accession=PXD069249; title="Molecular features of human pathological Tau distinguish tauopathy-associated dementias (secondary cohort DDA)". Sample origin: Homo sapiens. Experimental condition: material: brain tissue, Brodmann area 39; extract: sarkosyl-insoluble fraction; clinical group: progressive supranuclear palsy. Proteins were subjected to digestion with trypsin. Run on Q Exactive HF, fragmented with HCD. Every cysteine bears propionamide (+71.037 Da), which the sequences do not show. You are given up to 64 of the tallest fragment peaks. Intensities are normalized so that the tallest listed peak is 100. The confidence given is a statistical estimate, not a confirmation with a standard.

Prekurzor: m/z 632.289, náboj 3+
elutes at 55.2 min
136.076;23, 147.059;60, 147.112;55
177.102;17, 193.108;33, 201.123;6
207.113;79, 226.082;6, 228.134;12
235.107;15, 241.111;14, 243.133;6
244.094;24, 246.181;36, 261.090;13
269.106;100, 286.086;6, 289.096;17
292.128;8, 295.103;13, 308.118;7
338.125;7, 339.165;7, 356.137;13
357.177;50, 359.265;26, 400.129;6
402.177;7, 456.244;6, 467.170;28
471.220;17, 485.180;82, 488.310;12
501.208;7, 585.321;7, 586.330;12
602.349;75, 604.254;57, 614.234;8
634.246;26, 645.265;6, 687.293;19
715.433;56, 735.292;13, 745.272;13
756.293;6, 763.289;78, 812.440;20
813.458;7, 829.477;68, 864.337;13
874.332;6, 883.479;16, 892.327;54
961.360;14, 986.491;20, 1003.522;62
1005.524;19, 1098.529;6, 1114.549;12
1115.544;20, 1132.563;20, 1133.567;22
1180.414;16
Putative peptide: HMSEFMECNLNELVK (confidence 99%)
Elemental formula: C80H127N21O26S3 | Calculated mass: 1893.8423 Da | Cleavages seen: 12 of 14 | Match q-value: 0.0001 | Species: Homo sapiens | Order taken from the database: H1-M2, F5-M6
Identified fragments:
m/z 147.112: y1
m/z 226.082: int. NE-H2O
m/z 228.134: int. NL
m/z 241.111: a2
m/z 243.133: int. EL
m/z 244.094: int. NE
m/z 246.181: y2
m/z 261.090: int. ME
m/z 269.106: b2
m/z 289.096: int. CN
m/z 338.125: b3-H2O
m/z 339.165: int. LNE-H2O
m/z 356.137: b3
m/z 357.177: int. LNE
m/z 359.265: y3
m/z 402.177: int. CNL
m/z 456.244: int. NELV
m/z 467.170: b4-H2O
m/z 471.220: int. NLNE
m/z 485.180: b4
m/z 488.310: y4
m/z 585.321: y5-NH3
m/z 602.349: y5
m/z 614.234: b5-H2O
m/z 715.433: y6
m/z 735.292: a6
m/z 745.272: b6-H2O
m/z 763.289: b6
m/z 829.477: y7
m/z 864.337: a7
m/z 892.327: b7
m/z 986.491: y8-NH3
m/z 1003.522: y8
m/z 1114.549: y9-H2O
m/z 1115.544: y9-NH3
m/z 1132.563: y9
m/z 1133.567: y9 13C
m/z 1180.414: b9